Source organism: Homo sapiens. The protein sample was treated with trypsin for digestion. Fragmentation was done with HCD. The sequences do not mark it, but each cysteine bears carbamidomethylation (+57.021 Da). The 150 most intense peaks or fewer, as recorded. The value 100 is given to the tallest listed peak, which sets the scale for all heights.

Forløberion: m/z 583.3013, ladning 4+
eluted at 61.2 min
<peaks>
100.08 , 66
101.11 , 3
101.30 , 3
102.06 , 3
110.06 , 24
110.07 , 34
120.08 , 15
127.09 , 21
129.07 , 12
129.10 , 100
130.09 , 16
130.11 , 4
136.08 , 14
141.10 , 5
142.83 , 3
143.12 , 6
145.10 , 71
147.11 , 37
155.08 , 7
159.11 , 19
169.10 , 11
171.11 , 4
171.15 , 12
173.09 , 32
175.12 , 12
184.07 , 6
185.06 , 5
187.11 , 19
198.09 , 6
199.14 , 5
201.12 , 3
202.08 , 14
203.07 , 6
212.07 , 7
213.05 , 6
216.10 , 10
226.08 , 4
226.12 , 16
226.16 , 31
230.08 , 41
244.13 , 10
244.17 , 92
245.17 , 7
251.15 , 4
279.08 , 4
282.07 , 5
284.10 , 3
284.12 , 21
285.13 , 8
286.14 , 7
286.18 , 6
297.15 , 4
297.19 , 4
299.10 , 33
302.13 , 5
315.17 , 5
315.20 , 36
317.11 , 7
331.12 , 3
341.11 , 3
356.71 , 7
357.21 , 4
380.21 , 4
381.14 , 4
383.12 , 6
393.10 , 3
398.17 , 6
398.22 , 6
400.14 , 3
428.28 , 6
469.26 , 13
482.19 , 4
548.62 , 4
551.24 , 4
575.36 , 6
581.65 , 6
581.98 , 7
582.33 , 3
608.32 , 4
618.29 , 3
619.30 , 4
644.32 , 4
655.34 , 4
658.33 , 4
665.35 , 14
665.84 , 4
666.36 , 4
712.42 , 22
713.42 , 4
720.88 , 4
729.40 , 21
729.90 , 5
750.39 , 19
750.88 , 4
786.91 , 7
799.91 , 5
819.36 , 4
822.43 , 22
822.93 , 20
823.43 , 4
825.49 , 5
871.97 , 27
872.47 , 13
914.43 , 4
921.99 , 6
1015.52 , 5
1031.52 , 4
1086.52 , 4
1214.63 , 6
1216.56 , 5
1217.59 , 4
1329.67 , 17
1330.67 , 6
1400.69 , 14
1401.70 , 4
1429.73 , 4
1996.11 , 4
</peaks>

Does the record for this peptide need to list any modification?
No modification to report.

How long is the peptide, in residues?
21 amino acid residues.

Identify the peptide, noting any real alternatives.
ATNDSVVADKSCEKIHFIAPK
Conf.: 99%
Other possibilities: none found

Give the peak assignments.
y1	147.11
y2	244.17
y3	315.20
y4	428.28
y5	575.36
y6	712.42
y6++	356.71
y7	825.49
y11	1329.67
y11++	665.35
y12++	729.40
y13++	786.91
y14++	822.43
y14+++	548.62
y15++	871.97
y15+++	581.65
b2	173.09
y1-H2O	129.10
y1-NH3	130.09
y2-H2O	226.16
y3-H2O	297.19
y12-NH3++	720.88
b2-H2O	155.08
a2	145.10
internal-VAD	286.14
internal-SVV	286.18
internal-NDS-H2O	299.10
internal-NDS	317.11
internal-TND	331.12
internal-SVVA	357.21
internal-IHF	398.22
internal-HFIA	469.26
Imm-K	101.11
Imm-E	102.06
Imm-H	110.07
Imm-F	120.08
y1-H2O M+1	130.11
y2 M+1	245.17
y6 M+1	713.42
y12++ M+1	729.90
y14++ M+1	822.93
y14++ M+2	823.43
y15++ M+1	872.47
y11 M+1	1330.67